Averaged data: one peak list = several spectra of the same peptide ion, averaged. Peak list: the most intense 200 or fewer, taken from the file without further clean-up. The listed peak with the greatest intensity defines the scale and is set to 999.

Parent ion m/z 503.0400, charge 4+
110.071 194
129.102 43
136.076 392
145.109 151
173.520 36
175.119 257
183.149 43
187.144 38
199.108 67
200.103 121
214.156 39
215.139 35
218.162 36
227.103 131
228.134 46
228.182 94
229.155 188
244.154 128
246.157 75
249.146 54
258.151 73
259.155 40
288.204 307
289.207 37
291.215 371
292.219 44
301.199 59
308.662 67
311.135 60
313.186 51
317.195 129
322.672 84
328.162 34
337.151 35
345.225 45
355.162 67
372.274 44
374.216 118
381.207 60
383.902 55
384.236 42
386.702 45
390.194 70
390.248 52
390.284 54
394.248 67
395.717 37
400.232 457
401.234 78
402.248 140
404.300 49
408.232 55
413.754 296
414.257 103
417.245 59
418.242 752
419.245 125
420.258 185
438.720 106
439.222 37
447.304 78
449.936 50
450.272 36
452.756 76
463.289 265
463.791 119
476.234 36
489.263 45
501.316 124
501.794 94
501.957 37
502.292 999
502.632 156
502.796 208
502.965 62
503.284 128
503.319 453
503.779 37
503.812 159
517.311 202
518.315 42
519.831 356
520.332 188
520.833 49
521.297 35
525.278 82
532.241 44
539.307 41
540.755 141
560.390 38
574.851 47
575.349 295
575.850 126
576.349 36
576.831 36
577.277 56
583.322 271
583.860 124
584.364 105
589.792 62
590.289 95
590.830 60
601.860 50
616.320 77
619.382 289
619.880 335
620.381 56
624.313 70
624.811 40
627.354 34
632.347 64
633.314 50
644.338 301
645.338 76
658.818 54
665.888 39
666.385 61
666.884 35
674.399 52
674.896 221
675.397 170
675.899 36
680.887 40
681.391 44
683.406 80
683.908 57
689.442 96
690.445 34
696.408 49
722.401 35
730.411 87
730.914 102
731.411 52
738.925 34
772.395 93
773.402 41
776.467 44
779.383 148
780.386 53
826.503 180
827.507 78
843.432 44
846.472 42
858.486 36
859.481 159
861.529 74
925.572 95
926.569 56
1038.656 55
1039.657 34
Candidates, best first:
1. [iTRAQ4plex]-TATPEQAQLVHK[iTRAQ4plex]EIR 99%
Elemental formula: C82[13C]6H149N25[15N]2O26; Backbone bonds with an ion: 13 of 14; Protein: Triosephosphate isomerase (TPI, Q7KQM0); Location: 175-189; Taxon: Plasmodium falciparum; Residues the ladder does not order: P4-E5
Peak annotations: 110.071 (immonium H); 145.109 (intact tag); 175.119 (y1); 199.108 (TP internal); 200.103 (QA internal); 218.162 (a1); 227.103 (PE internal); 246.157 (b1); 288.204 (y2); 289.207 (y2 M+1); 313.186 (AQL internal); 317.195 (b2); 328.162 (QAQ internal); 337.151 (PEQ-H2O internal); 345.225 (y4++); 355.162 (PEQ internal); 384.236 (K[iTRAQ4plex]E-H2O internal); 390.248 (a3); 400.232 (b3-H2O); 401.234 (b3-H2O M+1); 402.248 (K[iTRAQ4plex]E internal); 413.754 (y5++); 414.257 (y5++ M+1); 417.245 (y3); 418.242 (b3); 419.245 (b3 M+1); 463.289 (y6++); 463.791 (y6++ M+1); 519.831 (y7++); 520.332 (y7++ M+1); 520.833 (y7++ M+2); 521.297 (HK[iTRAQ4plex]E-H2O internal); 539.307 (HK[iTRAQ4plex]E internal); 574.851 (y8-H2O++); 575.349 (y8-NH3++); 575.850 (y8-NH3++ M+1); 576.349 (y8-NH3++ M+2); 583.860 (y8++); 584.364 (y8++ M+1); 619.382 (y9++); 619.880 (y9++ M+1); 620.381 (y9++ M+2); 644.338 (b5); 645.338 (b5 M+1); 674.399 (y10-H2O++); 674.896 (y10-NH3++); 675.397 (y10-NH3++ M+1); 675.899 (y10-NH3++ M+2); 683.406 (y10++); 683.908 (y10++ M+1); 689.442 (y4); 690.445 (y4 M+1); 738.925 (y11-H2O++); 772.395 (b6); 773.402 (b6 M+1); 826.503 (y5); 827.507 (y5 M+1); 843.432 (b7); 925.572 (y6); 926.569 (y6 M+1); 1038.656 (y7); 1039.657 (y7 M+1)

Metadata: The origin of the sample is Plasmodium falciparum. Method used for fragmentation: HCD.